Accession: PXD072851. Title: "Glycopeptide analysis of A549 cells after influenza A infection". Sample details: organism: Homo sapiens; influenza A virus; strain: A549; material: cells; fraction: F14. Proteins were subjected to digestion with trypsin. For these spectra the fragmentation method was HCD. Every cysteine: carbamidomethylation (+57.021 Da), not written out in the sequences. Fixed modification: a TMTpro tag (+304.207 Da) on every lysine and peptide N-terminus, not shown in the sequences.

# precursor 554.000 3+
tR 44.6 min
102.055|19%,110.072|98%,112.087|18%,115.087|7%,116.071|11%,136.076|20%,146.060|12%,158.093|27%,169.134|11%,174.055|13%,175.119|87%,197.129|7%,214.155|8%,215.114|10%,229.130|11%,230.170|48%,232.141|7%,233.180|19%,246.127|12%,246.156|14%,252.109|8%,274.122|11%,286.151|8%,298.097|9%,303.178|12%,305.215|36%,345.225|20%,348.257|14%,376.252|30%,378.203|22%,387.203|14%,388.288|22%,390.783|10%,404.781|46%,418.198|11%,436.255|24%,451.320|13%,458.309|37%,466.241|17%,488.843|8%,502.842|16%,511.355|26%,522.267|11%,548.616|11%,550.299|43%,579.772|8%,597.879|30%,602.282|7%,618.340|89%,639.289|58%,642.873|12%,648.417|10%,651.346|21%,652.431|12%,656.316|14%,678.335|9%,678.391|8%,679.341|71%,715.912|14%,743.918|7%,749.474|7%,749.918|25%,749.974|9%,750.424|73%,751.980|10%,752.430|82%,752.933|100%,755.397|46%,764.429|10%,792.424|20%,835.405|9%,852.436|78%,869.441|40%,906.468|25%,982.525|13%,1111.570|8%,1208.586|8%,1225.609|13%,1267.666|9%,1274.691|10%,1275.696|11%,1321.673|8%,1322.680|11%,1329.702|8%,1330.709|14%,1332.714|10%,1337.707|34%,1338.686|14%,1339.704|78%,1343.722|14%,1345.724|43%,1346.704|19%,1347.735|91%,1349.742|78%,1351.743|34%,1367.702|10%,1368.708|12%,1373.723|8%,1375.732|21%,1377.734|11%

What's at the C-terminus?
R, arginine.

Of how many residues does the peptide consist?
A total of 9 residues.

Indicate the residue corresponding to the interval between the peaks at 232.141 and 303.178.
Observed 71.037, residue mass 71.037, matched to alanine (A).

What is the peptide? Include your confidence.
AKPVW[+3.9949]YAGR, probability 90%

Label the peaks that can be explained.
112.087 = Imm-R-NH3, 136.076 = Imm-Y, 158.093 = y1-NH3, 175.119 = y1, 215.114 = y2-NH3, 232.141 = y2, 286.151 = y3-NH3, 303.178 = y3, 305.215 = whole tag, 348.257 = a1, 376.252 = b1, 387.203 = internal PVW[+3.9949], 404.781 = b2²⁺, 466.241 = y4, 502.842 = b4²⁺, 597.879 = b5²⁺, 639.289 = y5-NH3, 642.873 = y8²⁺, 656.316 = y5, 835.405 = y7-NH3, 852.436 = y7

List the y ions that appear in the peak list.
y1, y2, y3, y4, y5, y7 and y8.

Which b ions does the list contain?
b1, b2, b4 and b5.